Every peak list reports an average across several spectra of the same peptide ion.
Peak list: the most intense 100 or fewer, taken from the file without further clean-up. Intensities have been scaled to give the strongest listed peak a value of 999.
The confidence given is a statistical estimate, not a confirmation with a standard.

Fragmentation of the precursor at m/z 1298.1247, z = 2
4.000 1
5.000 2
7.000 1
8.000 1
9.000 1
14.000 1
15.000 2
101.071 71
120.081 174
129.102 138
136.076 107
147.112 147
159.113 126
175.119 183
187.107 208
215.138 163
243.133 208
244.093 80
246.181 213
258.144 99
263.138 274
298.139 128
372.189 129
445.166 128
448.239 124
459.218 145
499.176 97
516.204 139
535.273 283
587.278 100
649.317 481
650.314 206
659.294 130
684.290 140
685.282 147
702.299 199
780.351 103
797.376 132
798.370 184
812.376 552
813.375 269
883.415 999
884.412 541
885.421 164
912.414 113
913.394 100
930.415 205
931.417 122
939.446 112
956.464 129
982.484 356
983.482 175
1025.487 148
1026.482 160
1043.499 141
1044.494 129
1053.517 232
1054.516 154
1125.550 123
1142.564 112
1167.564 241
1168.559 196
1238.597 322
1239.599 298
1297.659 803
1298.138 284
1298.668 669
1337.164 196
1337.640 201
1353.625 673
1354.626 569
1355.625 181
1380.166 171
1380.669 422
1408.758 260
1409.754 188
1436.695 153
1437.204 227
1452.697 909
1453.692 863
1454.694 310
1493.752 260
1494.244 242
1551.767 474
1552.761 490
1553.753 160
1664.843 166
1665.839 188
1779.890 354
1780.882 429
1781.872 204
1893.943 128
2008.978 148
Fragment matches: 147.112 (y1 +K); 246.181 (y2 +V); 448.239 (y4 +SD); 535.273 (y5 +S); 649.317 (y6 +N); 812.376 (y7 +Y); 883.415 (y8 +A); 982.484 (y9 +V); 1053.517 (y10 +A); 1665.839 (y16); 1893.943 (y18 +ID); 2008.978 (y19 +D); 187.107 (b2 +SV); 258.144 (b3 +A); 372.189 (b4 +N); 459.218 (b5 +S); 587.278 (b6 +Q); 702.299 (b7 +D); 930.415 (b9 +ID); 1043.499 (b10 +L); 1142.564 (b11 +V); 129.102 (y1-H2O); 684.290 (b7-H2O); 685.282 (b7-NH3); 797.376 (b8-H2O); 798.370 (b8-NH3); 912.414 (b9-H2O); 913.394 (b9-NH3); 1025.487 (b10-H2O); 1026.482 (b10-NH3); 1125.550 (b11-NH3); 159.113 (a2); 1298.138 (precursor^2+); 244.093 (QD internal); 445.166 (NSQD internal); 101.071 (immonium Q); 136.076 (immonium Y); 650.314 (y6 iso1); 813.375 (y7 iso1); 884.412 (y8 iso1); 885.421 (y8 iso2); 931.417 (b9 iso1); 983.482 (y9 iso1); 1044.494 (b10 iso1); 1054.516 (y10 iso1)
Sequence: SVANSQDIDLVVDAN[Deamidated]AVAYNSSDVK
Confidence in the match: very high
Formula: C109H175N29O44; Cleavages seen: 18 of 24; From protein: Chaperone protein Skp (skp, P0AEU7); Protein positions: 126-150; Organism: Escherichia coli; Residues whose order the peaks leave open: S1-V2, I8-D9, V12-N15, S22-D23

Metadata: The sample under study is from Escherichia coli. Fragmented by HCD.